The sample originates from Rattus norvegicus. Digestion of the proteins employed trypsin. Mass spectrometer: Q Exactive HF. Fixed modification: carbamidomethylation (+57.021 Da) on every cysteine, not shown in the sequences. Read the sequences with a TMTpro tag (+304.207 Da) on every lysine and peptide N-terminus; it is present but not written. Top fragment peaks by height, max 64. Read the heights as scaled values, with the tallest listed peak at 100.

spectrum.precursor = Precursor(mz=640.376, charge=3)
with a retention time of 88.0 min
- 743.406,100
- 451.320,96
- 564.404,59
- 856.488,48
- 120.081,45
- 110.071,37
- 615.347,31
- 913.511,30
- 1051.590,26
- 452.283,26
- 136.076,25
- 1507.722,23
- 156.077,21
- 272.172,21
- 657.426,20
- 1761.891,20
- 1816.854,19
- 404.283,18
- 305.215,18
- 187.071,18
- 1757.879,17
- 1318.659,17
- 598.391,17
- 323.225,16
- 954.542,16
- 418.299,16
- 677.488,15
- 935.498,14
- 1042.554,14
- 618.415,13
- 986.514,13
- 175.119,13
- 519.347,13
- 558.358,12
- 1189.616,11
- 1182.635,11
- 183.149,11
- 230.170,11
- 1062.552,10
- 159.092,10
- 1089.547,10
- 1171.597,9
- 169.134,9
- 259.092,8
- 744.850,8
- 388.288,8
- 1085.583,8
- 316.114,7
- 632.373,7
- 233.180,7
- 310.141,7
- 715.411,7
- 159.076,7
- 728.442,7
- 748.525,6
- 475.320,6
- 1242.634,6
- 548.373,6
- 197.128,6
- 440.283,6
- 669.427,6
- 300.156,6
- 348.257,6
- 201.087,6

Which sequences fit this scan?
#1 FYQLGEEALLK (confident)

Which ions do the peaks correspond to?
ion	m/z
immonium F	120.081
immonium Y	136.076
int(GE-CO)	159.076
int(GE)	187.071
int(EA)	201.087
int(EE)	259.092
int(LGE)	300.156
whole tag	305.215
int(GEE)	316.114
y1	451.320
b1	452.283
y2	564.404
b2	615.347
y3	677.488
a3	715.411
b3	743.406
y4	748.525
b4	856.488
b5	913.511
b6	1042.554
b7	1171.597
b8	1242.634

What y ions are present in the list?
y1, y2, y3 and y4.